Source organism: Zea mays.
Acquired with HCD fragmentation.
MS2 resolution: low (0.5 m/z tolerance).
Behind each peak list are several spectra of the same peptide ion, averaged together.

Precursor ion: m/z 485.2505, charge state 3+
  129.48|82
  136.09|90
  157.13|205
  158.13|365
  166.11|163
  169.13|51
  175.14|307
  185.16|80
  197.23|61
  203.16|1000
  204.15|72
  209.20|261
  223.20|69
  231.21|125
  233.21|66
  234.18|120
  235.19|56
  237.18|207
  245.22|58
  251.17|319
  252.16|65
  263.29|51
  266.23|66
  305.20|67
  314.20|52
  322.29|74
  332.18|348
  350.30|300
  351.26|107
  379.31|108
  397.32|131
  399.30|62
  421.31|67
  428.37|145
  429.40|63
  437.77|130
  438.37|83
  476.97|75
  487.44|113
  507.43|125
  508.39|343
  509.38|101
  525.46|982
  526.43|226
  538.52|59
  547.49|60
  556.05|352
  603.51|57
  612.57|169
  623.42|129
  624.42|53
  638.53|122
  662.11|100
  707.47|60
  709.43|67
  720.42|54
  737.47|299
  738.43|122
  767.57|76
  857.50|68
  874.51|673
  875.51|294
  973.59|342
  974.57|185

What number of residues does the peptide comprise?
Residues: 12.

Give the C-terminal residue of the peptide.
Arginine, symbol R.

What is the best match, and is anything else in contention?
MVIHVHNDSVFR, secure, 99%

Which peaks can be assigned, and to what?
m/z 157.13: y(1)-H2O
m/z 175.14: y(1)
m/z 203.16: a(2)
m/z 231.21: b(2)
m/z 305.20: y(2)-NH3
m/z 322.29: y(2)
m/z 350.30: b(6)-H2O^2
m/z 421.31: y(3)
m/z 437.77: y(7)^2
m/z 487.44: y(8)^2
m/z 508.39: y(4)
m/z 509.38: y(4) iso1
m/z 556.05: y(9)^2
m/z 603.51: y(10)-H2O^2
m/z 612.57: y(10)^2
m/z 623.42: y(5)
m/z 624.42: y(5) iso1
m/z 662.11: y(11)^2
m/z 720.42: y(6)-NH3
m/z 737.47: y(6)
m/z 738.43: y(6) iso1
m/z 857.50: y(7)-NH3
m/z 874.51: y(7)
m/z 875.51: y(7) iso1
m/z 973.59: y(8)
m/z 974.57: y(8) iso1

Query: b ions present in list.
b2.

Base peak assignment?
m/z: 203.16 | Ion: a(2) | Description: the first 2 residues (MV), charge 1+, minus CO